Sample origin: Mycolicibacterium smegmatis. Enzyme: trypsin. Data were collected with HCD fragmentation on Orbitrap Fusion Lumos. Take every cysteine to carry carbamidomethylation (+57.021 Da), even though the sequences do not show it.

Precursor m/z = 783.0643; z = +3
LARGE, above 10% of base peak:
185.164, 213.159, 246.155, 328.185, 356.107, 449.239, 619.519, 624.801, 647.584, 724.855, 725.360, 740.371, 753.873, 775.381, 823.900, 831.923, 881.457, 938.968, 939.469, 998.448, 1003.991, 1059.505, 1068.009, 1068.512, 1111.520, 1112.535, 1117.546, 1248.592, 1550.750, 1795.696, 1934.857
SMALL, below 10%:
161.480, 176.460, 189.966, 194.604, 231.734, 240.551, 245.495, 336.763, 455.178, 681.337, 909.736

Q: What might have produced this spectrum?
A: LVEEDVLTSIHIEEHEIDAR
Match probability: 99%

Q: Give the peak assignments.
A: 246.155 y2, 740.371 y6, 998.448 y8, 1248.592 y10, 624.801 y10^2, 681.337 y11^2, 724.855 y12^2, 775.381 y13^2, 831.923 y14^2, 881.457 y15^2, 938.968 y16^2, 1068.009 y18^2, 1117.546 y19^2, 213.159 b2, 1059.505 y18-NH3^2, 185.164 a2, 328.185 int(DVL), 725.360 y12^2 iso1, 939.469 y16^2 iso1, 1068.512 y18^2 iso1

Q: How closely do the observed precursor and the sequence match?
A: The calculated m/z is 783.0640, so the error is +0.3 ppm.

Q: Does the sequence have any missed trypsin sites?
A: No site was missed.

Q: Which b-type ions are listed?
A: b2.

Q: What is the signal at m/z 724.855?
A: It is y12^2 at m/z 724.855: the last 12 residues (SIHIEEHEIDAR), charge 2+.